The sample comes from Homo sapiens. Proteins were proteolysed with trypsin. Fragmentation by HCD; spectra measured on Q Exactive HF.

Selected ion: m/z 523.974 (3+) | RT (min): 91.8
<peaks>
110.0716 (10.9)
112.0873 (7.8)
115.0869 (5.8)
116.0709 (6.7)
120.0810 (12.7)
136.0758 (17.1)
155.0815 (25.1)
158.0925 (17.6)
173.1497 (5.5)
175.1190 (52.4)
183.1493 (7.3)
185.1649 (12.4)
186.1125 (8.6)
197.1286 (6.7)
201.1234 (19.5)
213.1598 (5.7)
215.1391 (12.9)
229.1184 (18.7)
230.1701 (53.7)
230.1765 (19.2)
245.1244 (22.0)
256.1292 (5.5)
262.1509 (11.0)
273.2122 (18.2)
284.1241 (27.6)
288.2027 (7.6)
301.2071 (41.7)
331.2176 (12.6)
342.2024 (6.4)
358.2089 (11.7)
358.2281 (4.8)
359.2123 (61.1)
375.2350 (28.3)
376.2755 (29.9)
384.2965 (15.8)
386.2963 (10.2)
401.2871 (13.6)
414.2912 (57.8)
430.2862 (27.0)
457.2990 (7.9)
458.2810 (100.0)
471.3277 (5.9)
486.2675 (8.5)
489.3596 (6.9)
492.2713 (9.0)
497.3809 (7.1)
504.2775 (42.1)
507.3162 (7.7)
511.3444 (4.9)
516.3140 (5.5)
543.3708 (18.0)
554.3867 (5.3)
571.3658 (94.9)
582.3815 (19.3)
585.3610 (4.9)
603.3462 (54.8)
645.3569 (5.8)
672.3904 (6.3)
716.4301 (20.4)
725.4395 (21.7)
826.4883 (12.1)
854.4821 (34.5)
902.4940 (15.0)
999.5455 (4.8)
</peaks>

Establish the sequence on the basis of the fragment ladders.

The 3+ precursor ion, m/z 523.974, has neutral mass 1568.900 Da.

y ions read from the C-terminal end; the starting point is water plus a proton (19.018):
y1 175.1190: +156.1012 = R
y2 262.1509: +87.0319 = S
y3 375.2350: +113.0841 = L/I
y4 504.2775: +129.0425 = E
y5 603.3462: +99.0687 = V
y6 716.4301: +113.0839 = L/I
y? 902.4940: +186.0639 = a gap (could be W, or A + D, or E + G, in either order)
y? 999.5455: +97.0515 = P
Remaining mass between the last y ion and MH+: 570.36 = a gap of unknown composition

We read the b series from the N-terminus, starting from a proton (1.007):
b1 359.2123: +358.2050 = E with the terminal +229.16
b2 458.2810: +99.0687 = V
b3 571.3658: +113.0848 = L/I
b5 725.4395: +154.0737 = a gap (could be G + P, in either order)
b6 854.4821: +129.0426 = E

From b 725.4395, y 902.4940 and the neutral mass: 57.02 = G

The matched sequence, (+229.16)-EVLPGEIVEISR, has a theoretical mass of 1568.898 Da. Telling L from I takes more than these masses.

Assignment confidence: very strong, 99%
Marked peaks: 175.1190 (y1), 262.1509 (y2), 375.2350 (y3), 504.2775 (y4), 603.3462 (y5), 716.4301 (y6), 902.4940 (y8), 999.5455 (y9), 359.2123 (b1), 458.2810 (b2), 571.3658 (b3), 725.4395 (b5), 854.4821 (b6), 158.0925 (y1-NH3), 245.1244 (y2-NH3), 358.2089 (y3-NH3), 486.2675 (y4-H2O), 331.2176 (a1), 430.2862 (a2), 543.3708 (a3), 826.4883 (a6), 155.0815 (int PG), 185.1649 (int VL-CO), 201.1234 (int IS), 213.1598 (int VL), 229.1184 (int VE), 284.1241 (int PGE), 342.2024 (int EIV), 112.0873 (imm(R-NH3)), 230.1701 (intact tag)